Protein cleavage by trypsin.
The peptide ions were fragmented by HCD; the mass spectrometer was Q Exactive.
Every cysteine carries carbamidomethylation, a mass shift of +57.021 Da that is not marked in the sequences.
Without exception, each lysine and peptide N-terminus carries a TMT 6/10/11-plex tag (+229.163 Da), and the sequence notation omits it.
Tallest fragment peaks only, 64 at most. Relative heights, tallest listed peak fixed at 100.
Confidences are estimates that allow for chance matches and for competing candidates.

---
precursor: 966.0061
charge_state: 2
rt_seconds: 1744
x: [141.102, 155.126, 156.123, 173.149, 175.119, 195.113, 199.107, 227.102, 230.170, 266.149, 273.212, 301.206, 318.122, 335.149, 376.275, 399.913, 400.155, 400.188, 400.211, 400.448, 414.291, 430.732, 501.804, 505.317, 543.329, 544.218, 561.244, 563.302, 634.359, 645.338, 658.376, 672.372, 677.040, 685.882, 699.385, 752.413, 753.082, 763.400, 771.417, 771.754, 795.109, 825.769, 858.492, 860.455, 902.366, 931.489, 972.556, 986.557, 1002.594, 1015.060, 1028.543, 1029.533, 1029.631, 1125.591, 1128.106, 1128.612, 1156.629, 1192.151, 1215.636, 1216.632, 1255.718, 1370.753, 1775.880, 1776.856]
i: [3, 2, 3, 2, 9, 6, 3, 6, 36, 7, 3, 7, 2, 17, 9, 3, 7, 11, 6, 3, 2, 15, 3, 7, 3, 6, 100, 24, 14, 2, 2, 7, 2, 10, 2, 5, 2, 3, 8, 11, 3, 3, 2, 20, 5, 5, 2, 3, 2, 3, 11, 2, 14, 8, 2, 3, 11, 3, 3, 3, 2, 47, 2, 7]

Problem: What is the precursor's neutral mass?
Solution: Take the m/z, subtract 1.00728, multiply what remains by 2, and you get 1929.998 Da.

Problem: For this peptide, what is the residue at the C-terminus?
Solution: R (arginine).

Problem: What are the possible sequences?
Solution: ALEEKPEDPECR
Estimated confidence: probable, 90%

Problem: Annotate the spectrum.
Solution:
y1: 175.119
internal-PE-CO: 199.107
internal-PE: 227.102
whole tag: 230.170
a1: 273.212
b1: 301.206
y2-NH3: 318.122
y2: 335.149
b2: 414.291
b3: 543.329
y4-NH3: 544.218
y4: 561.244
b4: 672.372
b8++: 685.882
internal-KPED: 699.385
y7: 902.366
b5: 1029.631
b7: 1255.718
b8: 1370.753

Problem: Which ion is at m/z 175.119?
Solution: The peak at m/z 175.119 belongs to y1, i.e. the last residue (R), charge 1+.

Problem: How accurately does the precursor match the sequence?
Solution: Theoretical m/z = 966.0009, thus error = +5.4 ppm.